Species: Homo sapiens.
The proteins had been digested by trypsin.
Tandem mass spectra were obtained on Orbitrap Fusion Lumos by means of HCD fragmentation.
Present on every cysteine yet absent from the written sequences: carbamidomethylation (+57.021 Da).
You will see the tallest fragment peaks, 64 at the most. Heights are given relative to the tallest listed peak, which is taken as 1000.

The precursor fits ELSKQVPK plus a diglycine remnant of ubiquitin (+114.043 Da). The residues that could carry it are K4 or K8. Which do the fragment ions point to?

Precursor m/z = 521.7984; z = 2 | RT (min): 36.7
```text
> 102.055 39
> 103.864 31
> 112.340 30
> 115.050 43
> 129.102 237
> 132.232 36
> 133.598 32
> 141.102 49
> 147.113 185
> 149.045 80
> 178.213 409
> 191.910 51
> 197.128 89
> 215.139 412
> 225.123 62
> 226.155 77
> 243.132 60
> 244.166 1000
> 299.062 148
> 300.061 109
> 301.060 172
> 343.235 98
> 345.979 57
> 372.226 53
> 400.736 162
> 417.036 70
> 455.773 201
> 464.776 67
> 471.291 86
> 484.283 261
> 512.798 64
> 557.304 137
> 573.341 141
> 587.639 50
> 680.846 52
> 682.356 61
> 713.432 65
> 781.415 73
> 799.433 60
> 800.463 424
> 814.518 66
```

ion(s): y1 at 147.113, y2 at 244.166 and y3 at 343.235 | fits: K4 | does not fit: K8. The modification is placed on K4, which gives ELSK(+114.04)QVPK.

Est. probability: 99%
What each peak is: a1 (102.055) | y1-H2O (129.102) | y1 (147.113) | internal VP (197.128) | a2 (215.139) | b2-H2O (225.123) | y2-H2O (226.155) | b2 (243.132) | y2 (244.166) | y3 (343.235) | y6++ (400.736) | y4 (471.291) | precursor-H2O++ (512.798) | internal SK(+114.04)QV (557.304) | b5-H2O (682.356) | y5 (713.432) | b6-H2O (781.415) | b6 (799.433) | y6 (800.463)